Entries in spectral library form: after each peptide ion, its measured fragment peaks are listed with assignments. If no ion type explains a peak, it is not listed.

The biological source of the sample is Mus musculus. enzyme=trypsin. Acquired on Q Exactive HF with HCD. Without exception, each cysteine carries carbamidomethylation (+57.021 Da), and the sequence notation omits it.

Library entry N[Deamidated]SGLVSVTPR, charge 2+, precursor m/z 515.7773
{158.092, 153} [y1-NH3];{175.071, 118} [a2];{175.118, 825} [y1];{185.055, 230} [b2-H2O];{242.076, 747} [b3-H2O];{255.143, 324} [y2-NH3];{260.086, 438} [b3];{345.177, 239} [a4];
{373.171, 107} [b4];{373.218, 106} [y3];{472.286, 116} [y4];{559.318, 1000} [y5];{658.385, 902} [y6];{771.471, 113} [y7];{828.497, 123} [y8]
Match probability: 0.98